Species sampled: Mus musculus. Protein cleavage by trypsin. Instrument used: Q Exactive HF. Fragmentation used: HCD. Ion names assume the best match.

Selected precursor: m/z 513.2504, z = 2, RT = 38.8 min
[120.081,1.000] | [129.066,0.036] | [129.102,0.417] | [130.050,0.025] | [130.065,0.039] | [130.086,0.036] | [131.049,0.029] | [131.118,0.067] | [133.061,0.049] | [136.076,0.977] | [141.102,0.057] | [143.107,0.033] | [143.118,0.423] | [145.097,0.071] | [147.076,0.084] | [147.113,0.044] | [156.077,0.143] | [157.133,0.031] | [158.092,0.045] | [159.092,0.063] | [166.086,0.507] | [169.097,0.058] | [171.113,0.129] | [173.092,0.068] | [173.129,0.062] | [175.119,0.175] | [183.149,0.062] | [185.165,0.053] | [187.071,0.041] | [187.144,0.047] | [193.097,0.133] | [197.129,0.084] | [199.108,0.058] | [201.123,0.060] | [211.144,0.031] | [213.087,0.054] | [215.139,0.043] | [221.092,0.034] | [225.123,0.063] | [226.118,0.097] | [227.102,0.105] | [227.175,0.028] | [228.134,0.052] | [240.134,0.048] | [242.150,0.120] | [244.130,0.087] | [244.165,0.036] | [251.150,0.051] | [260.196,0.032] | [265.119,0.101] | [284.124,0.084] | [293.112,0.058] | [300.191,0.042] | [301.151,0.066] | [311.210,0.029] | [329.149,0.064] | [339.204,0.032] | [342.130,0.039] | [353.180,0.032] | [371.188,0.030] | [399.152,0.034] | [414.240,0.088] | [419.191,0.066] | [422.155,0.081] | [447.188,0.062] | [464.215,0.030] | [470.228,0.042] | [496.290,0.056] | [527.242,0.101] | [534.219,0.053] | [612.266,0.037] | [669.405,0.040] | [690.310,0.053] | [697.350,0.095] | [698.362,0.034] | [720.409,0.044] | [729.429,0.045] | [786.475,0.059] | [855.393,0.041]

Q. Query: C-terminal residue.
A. Phenylalanine [F].

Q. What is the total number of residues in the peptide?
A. It has 9 residues.

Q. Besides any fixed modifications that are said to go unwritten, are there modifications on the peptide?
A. None.

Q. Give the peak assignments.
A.
120.081  imm(F)
136.076  imm(Y)
143.118  a2
166.086  y1
171.113  b2
187.071  EG internal
193.097  GY-28 internal
199.108  b4-17^2
213.087  DP internal
221.092  GY internal
227.102  PE internal
244.130  KD internal
284.124  PEG internal
329.149  y2
342.130  DPE internal
399.152  DPEG internal
414.240  b4
419.191  y7-18^2
447.188  PEGY internal
470.228  KDPE internal
612.266  y5
697.350  b7
855.393  y7

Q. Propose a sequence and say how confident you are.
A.
- GIKDPEGYF [0.90]

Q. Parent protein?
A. Acyl-coenzyme A synthetase ACSM2, mitochondrial (Acsm2, Q8K0L3), residues 449 to 457.

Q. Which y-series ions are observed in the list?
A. y1, y2, y5 and y7.

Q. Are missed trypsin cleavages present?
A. 1 missed: after K3.